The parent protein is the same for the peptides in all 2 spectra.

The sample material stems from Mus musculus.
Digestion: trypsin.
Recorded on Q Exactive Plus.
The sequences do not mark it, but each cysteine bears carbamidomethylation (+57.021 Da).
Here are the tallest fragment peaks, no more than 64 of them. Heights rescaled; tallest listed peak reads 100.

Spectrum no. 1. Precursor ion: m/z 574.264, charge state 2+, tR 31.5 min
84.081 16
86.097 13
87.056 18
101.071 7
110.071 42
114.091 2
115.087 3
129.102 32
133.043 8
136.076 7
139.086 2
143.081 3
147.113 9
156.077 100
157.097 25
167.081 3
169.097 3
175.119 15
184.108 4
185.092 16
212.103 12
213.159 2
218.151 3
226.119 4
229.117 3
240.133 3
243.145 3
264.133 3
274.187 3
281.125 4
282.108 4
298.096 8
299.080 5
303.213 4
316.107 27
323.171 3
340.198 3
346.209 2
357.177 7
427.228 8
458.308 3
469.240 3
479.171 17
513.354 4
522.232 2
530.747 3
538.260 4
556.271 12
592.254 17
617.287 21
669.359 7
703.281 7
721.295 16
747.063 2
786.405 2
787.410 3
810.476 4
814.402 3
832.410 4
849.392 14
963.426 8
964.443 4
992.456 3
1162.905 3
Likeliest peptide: SPNKEIYCH
Confidence: very high, 99%
Peak identities:
mz,ion
84.081,K-17 immonium
86.097,L/I immonium
87.056,N immonium
110.071,H immonium
133.043,C(cam) immonium
136.076,Y immonium
156.077,y1
157.097,a2
167.081,b2-18
184.108,internal PN-28
185.092,b2
212.103,internal PN
243.145,internal NK
281.125,b3-18
282.108,b3-17
298.096,y2-18
316.107,y2
340.198,internal PNK
427.228,b4
469.240,internal PNKE
479.171,y3
522.232,y8-17^2+
530.747,y8^2+
538.260,b5-18
556.271,b5
592.254,y4
669.359,b6
703.281,y5-18
721.295,y5
814.402,b7-18
849.392,y6
963.426,y7
992.456,b8

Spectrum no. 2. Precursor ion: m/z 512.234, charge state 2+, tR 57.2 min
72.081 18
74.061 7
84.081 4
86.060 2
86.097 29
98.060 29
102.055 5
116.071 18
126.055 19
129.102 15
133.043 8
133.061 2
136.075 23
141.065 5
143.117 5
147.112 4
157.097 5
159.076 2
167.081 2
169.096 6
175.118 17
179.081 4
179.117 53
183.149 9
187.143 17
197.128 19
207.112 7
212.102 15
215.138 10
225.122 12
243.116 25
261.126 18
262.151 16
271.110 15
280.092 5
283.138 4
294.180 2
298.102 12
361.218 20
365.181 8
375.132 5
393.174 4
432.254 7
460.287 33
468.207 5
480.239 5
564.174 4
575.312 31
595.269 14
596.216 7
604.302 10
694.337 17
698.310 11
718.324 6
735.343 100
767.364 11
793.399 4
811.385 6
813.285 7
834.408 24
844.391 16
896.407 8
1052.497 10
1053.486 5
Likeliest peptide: [Acetyl]-M[Oxidation]VCDVVSR
Confidence: high, 90%
Peak identities:
mz,ion
72.081,V immonium
133.043,C(cam) immonium
175.118,y1
225.122,b2-64
261.126,a2
262.151,y2
271.110,b2-18
361.218,y3
375.132,internal VCD
460.287,y4
564.174,b4
575.312,y5
735.343,y6
834.408,y7

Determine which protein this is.
Guanine nucleotide-binding protein G(o) subunit alpha (Gnao1, P18872).

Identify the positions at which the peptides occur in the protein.
MVCDVVSR (106-113), SPNKEIYCH (314-322).

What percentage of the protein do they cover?
17 of 354 residues, which is 5%.